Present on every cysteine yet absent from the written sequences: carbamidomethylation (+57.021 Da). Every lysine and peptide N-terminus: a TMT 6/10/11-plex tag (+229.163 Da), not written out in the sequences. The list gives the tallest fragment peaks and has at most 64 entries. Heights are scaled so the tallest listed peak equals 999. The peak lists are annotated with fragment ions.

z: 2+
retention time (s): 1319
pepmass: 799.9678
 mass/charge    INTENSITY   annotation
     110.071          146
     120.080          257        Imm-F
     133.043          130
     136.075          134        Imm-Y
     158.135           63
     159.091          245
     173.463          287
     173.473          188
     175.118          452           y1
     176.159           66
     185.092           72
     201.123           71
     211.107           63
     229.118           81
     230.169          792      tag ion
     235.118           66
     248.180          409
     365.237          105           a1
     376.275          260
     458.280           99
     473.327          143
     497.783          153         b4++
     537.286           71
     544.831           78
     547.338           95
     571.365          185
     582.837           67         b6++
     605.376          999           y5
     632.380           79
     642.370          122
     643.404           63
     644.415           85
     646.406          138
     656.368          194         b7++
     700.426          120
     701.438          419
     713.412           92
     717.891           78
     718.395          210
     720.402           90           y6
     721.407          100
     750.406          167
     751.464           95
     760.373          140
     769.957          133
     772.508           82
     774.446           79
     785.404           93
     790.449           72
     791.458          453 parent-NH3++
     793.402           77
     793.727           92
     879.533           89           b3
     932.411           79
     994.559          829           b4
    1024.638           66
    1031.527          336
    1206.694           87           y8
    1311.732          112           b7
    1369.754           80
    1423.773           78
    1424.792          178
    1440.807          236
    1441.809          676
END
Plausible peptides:
- YKEDLGFIR, probability 99%
PTMs: only the fixed ones | Molecular formula: C69[13C]8H121N15[15N]2O19 | Calculated mass: 1597.9234 Da | Precursor error: -1.5 ppm | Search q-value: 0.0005 | Precursor neutral mass: 1597.921 Da

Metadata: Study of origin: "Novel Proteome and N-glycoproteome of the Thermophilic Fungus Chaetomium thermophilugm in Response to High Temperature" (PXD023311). Species of origin: Thermochaetoides thermophila. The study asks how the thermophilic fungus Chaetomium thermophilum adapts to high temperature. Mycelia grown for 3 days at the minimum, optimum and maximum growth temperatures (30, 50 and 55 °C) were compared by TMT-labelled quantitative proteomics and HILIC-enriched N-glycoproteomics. Sample details: strain: CGMCC 3.17990; material: mycelium; medium: CCM medium; time: 3 days growth; temperature: 30, 50 and 55 °C mixed in one TMT set; fraction: 11. Proteins were digested with trypsin. Acquisition details: instrument Q Exactive Plus, fragmentation HCD.